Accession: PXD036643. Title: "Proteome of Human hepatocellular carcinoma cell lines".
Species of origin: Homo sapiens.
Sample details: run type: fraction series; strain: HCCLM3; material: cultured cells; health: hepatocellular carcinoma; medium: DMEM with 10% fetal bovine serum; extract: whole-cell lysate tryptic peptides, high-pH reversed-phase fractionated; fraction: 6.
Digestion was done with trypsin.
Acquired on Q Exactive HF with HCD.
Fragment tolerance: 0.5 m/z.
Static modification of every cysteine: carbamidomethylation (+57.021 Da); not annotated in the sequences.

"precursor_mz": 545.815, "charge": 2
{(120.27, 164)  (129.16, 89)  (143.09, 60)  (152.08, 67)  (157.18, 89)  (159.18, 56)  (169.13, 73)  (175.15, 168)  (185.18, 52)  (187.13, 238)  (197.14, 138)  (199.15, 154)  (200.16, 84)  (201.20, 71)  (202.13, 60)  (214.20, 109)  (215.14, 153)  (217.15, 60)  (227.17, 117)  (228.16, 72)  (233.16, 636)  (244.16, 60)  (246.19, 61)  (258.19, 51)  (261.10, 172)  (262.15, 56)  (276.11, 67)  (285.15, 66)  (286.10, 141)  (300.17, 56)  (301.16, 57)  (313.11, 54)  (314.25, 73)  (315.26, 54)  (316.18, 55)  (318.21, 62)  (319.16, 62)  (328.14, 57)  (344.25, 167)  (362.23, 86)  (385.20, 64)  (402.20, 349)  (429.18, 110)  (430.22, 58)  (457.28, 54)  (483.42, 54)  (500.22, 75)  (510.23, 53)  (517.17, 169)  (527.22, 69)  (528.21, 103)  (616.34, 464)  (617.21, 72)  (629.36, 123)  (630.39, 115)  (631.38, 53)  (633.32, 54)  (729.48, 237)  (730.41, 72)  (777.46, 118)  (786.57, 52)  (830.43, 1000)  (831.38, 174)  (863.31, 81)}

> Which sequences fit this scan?
FITIVDVQR
ID confidence: firm

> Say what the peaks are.
y1 +R at 175.15; y3 +VQ at 402.20; y4 +D at 517.17; y5 +V at 616.34; y6 +I at 729.48; y7 +T at 830.43; b2 +FI at 261.10; b3 +T at 362.23; y2-H2O at 285.15; y2-NH3 at 286.10; y3-NH3 at 385.20; y4-NH3 at 500.22; b3-H2O at 344.25; b4-H2O at 457.28; a2 at 233.16; y5 13C at 617.21; y6 13C at 730.41; y7 13C at 831.38

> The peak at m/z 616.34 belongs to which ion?
The annotation at m/z 616.34 is y5, which stands for the last 5 residues (VDVQR), charge 1+.

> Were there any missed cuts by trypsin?
Zero.

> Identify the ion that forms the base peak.
m/z 830.43 is y7: the last 7 residues (TIVDVQR), charge 1+.